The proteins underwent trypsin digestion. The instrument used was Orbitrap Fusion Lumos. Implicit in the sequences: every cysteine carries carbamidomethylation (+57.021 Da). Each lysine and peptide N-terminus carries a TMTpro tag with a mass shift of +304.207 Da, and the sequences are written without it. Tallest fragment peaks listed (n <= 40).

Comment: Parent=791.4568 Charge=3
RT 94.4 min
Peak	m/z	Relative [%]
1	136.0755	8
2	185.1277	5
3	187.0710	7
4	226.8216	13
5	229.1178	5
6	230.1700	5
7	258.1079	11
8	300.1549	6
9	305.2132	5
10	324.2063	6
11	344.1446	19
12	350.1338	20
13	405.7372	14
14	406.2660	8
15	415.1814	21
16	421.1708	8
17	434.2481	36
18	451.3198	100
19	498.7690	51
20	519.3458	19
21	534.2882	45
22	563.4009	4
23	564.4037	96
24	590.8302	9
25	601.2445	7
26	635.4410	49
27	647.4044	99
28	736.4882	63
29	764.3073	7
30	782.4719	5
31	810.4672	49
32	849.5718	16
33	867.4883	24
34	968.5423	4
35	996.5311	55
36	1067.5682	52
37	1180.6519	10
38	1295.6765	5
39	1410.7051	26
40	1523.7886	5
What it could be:
1. TLQYGEALDDLLTAIK [99%]
Modifications: only the fixed ones
Molecular formula: C95[13C]14H180N20[15N]4O33
Calculated monoisotopic mass: 2371.3496 Da
Intensity explained: 80%
Order taken from the database: none
Explained peaks:
- 136.0755: imm Y
- 185.1277: int AL
- 187.0710: int GE
- 229.1178: int LD
- 258.1079: int GEA
- 300.1549: int ALD
- 305.2132: whole tag
- 344.1446: int LDD
- 350.1338: int YGE
- 406.2660: b1
- 415.1814: int ALDD
- 421.1708: int YGEA
- 451.3198: y1
- 519.3458: b2
- 564.4037: y2
- 635.4410: y3
- 647.4044: b3
- 736.4882: y4
- 782.4719: a4
- 810.4672: b4
- 849.5718: y5
- 867.4883: b5
- 968.5423: a6
- 996.5311: b6
- 1067.5682: b7
- 1180.6519: b8
- 1295.6765: b9
- 1410.7051: b10
- 1523.7886: b11